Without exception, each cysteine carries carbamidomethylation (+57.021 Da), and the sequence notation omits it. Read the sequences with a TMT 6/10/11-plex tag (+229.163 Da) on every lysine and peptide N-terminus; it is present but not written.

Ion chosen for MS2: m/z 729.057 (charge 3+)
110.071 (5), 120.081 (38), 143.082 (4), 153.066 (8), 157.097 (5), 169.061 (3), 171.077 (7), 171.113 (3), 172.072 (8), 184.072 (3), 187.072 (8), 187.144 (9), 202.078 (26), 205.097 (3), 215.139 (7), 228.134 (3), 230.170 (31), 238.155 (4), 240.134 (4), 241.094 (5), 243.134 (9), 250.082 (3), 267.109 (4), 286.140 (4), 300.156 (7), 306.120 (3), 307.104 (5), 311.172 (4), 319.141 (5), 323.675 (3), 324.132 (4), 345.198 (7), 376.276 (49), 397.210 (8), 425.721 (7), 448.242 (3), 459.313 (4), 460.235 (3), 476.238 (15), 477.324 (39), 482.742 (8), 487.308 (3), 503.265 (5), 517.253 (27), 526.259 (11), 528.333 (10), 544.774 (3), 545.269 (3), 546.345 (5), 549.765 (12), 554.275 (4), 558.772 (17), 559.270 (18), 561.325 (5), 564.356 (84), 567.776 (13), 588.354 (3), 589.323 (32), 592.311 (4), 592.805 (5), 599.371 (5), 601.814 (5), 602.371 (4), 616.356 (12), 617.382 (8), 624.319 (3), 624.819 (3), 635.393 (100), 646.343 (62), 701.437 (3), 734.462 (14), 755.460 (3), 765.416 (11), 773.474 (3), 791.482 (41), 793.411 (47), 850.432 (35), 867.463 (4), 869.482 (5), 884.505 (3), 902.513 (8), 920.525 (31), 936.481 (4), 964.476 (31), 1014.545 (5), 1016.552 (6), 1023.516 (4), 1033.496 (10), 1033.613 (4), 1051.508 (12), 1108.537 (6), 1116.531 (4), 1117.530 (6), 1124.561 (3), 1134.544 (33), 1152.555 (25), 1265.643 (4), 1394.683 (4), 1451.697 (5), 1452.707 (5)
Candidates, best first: {"DMLGFGNSTIEGVASTK": "99%"}
Mods: only the fixed ones
Matched intensity: 73%
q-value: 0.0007
Measured neutral mass: 2184.149 Da
Residues whose order the peaks leave open: none
What each peak is: 635.39 (y4) | 564.36 (y3) | 646.34 (b4) | 376.28 (y1) | 793.41 (b5) | 791.48 (y6) | 477.32 (y2) | 120.08 (Imm-F) | 850.43 (b6) | 1134.54 (b9-H2O) | 589.32 (b3) | 230.17 (cleaved tag) | 964.48 (b7) | 920.53 (y7) | 1152.56 (b9) | 476.24 (b2) | 734.46 (y5) | 1051.51 (b8) | 765.42 (a5) | 1033.50 (b8-H2O) | 243.13 (int IE) | 187.14 (int TI-CO) | 617.38 (y4-H2O) | 172.07 (int GN) | 187.07 (int EG) | 902.51 (y7-H2O) | 300.16 (int IEG) | 345.20 (b1) | 215.14 (int TI) | 546.35 (y3-H2O) | 319.14 (int FGN) | 1452.71 (b12 M+1) | 1451.70 (b12) | 157.10 (int GV) | 561.33 (a3) | 1265.64 (b10) | 936.48 (a7) | 459.31 (y2-H2O) | 286.14 (int EGV) | 1033.61 (y8) | 1023.52 (a8) | 1394.68 (b11) | 448.24 (a2) | 1124.56 (a9) | 205.10 (int GF) | 773.47 (y6-H2O) | 171.11 (int LG) | 228.13 (int GVA) | 169.06 (int EG-H2O)

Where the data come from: Taxonomy: Chryseobacterium sp. P567. Sample conditions: strain: WX1; material: cells; time: 24 h; medium: doxycycline degradation medium. Proteolysis was carried out with trypsin. Tandem mass spectra were obtained on Orbitrap Exploris 480 by means of HCD fragmentation.